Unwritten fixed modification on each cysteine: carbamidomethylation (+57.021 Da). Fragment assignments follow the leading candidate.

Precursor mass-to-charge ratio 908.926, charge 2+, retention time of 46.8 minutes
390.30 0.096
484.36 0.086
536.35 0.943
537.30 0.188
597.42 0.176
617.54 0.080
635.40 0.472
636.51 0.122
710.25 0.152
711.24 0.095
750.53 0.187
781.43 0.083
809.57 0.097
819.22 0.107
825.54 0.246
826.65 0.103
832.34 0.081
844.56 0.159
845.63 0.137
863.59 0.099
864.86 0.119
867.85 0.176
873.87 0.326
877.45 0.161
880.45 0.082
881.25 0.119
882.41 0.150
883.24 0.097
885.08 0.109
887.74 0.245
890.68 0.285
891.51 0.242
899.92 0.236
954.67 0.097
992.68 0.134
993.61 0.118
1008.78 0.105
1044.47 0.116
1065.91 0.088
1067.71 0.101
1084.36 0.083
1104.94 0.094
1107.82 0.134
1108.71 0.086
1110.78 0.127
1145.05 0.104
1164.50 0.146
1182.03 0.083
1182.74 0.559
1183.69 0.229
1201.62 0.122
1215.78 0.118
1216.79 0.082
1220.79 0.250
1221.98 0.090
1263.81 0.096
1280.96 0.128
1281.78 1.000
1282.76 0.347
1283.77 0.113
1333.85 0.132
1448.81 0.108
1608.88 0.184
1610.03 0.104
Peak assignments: 536.35 y(4), 635.40 y(5), 750.53 y(6), 863.59 y(7), 992.68 y(8), 1107.82 y(9), 1220.79 y(10), 1333.85 y(11), 1448.81 y(12), 1608.88 y(13), 484.36 b(4), 597.42 b(5), 825.54 b(7), 954.67 b(8), 1067.71 b(9), 1182.74 b(10), 1281.78 b(11), 617.54 y(5)-H2O, 1263.81 b(11)-H2O, 537.30 y(4) M+1, 636.51 y(5) M+1, 826.65 b(7) M+1, 1108.71 y(9) M+1, 1183.69 b(10) M+1, 1221.98 y(10) M+1, 1282.76 b(11) M+1, 1610.03 y(13) M+1
Proposed peptide: HACDILDELN(+0.98)VPYEK
How sure: very high, 99%
Molecular formula: C79H121N19O28S; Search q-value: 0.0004; Observed mass: 1815.837 Da

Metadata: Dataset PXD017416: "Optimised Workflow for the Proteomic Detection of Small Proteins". The sample analysed here came from Bacillus subtilis subsp. subtilis str. 168. The sample: strain: 168 trp+; material: cells (intracellular proteins); extract: Lys-C digest; method: LTQ Orbitrap Elite, CID. Fragmentation type: CID. The fragment scans are low resolution (about ±0.5 m/z).